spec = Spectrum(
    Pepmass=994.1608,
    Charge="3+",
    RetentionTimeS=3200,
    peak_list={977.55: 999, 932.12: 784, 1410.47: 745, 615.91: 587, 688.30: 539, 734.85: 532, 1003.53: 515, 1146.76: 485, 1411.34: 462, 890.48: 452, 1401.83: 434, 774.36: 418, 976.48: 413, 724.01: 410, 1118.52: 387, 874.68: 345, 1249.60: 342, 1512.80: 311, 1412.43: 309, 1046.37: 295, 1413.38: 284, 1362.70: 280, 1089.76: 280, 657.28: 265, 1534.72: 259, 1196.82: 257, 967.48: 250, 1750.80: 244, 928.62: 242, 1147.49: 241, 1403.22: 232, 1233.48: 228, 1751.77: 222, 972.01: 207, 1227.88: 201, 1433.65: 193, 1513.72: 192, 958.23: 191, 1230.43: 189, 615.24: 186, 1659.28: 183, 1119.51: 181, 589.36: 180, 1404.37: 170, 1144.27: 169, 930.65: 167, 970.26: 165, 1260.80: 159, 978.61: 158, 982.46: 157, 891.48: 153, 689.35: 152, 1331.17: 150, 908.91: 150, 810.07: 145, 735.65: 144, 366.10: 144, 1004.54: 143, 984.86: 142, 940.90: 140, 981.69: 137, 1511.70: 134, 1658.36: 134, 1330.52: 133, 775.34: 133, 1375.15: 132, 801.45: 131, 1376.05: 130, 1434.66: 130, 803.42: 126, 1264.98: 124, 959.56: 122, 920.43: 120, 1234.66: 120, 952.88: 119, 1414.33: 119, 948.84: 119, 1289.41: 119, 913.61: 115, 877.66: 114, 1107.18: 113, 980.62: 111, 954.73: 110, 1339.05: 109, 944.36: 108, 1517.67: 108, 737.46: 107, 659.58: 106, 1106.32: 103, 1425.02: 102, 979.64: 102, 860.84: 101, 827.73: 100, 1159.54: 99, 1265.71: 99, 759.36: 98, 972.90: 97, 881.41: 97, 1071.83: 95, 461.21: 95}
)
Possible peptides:
* [TMTpro]-VLTVLEVGDSETAEDDISDVQGTQR | probable
Modified residues: a TMTpro tag on the N-terminus | Chemical formula: C118[13C]7H207N31[15N]2O50 | Calculated mass: 2979.4845 Da | Mass error: -8.0 ppm | Bonds covered: 13 of 24 | Taxon: Homo sapiens | Residues whose order the peaks leave open: V1-E6, V7-D9, S10-E11, G22-R25
Identified fragments: y4+ at 461.21; y5+ at 589.36; b9++ at 615.91; y6+ at 688.30; y6+ M+1 at 689.35; b11++ at 724.01; b12++ at 774.36; y7+ at 803.42; b13++ at 810.07; b14++ at 874.68; y8+ at 890.48; y8+ M+1 at 891.48; b15++ at 932.12; b6+ at 959.56; b16-H2O++ at 980.62; y9+ at 1003.53; y9+ M+1 at 1004.54; b18++ at 1089.76; y10+ at 1118.52; y10+ M+1 at 1119.51; b20++ at 1196.82; y11+ at 1233.48; y11+ M+1 at 1234.66; b21++ at 1260.80; y24++ or b22++ at 1289.41; y12+ at 1362.70; y13+ at 1433.65; y13+ M+1 at 1434.66; y14-NH3+ at 1517.67; y14+ at 1534.72; y16+ at 1750.80; y16+ M+1 at 1751.77

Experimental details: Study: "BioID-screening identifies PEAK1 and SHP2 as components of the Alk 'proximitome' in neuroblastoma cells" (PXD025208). Species sampled: Homo sapiens. Streptavidin pull-down of biotinylated proteins, on-bead LysC/trypsin digestion, TMTpro 16-plex labelling, high-pH reversed-phase fractionation into 5 fractions; nanoLC C18 on Orbitrap Fusion Lumos, SPS-MS3 reporter quantitation. Protein digestion was performed with trypsin. Tandem mass spectra were obtained on Orbitrap Fusion Lumos by means of CID fragmentation. MS2 resolution: low (0.5 m/z tolerance).